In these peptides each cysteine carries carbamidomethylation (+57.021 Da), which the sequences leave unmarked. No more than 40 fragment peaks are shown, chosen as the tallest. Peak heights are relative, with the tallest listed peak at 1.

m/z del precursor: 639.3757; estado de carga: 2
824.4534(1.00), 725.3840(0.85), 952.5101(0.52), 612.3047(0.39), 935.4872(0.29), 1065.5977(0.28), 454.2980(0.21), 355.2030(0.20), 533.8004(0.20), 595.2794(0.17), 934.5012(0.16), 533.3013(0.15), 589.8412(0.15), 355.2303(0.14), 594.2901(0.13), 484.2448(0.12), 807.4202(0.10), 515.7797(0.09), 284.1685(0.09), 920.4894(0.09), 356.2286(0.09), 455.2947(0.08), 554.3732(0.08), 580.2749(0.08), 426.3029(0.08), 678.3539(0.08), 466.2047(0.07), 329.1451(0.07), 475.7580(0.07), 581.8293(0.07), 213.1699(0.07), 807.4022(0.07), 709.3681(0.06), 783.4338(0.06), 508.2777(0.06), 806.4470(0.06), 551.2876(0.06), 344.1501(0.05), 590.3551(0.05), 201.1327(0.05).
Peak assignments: 284.1685 [y2]; 355.2030 [y3]; 355.2303 [internal LLQ]; 426.3029 [a4]; 454.2980 [b4]; 484.2448 [y4]; 533.3013 [y9++]; 589.8412 [y10++]; 594.2901 [y5-H2O]; 595.2794 [y5-NH3]; 612.3047 [y5]; 725.3840 [y6]; 806.4470 [y7-H2O]; 807.4202 [y7-NH3]; 824.4534 [y7]; 934.5012 [y8-H2O]; 935.4872 [y8-NH3]; 952.5101 [y8]; 1065.5977 [y9]
Assignment: VLLQVLQEAHK 0.99
PTMs: none; Elemental formula: C58H100N16O16; Monoisotopic mass: 1276.7503 Da; Bonds covered: 9 of 10; Stretches of unproven order: H10-K11

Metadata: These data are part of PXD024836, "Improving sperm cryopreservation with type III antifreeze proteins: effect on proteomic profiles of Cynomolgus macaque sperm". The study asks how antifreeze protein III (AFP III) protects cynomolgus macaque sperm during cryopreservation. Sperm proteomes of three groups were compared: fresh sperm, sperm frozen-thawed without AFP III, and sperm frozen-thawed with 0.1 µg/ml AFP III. Experimental condition: organism: Macaca fascicularis; material: sperm. The digestion used trypsin. Tandem mass spectra were obtained on timsTOF Pro.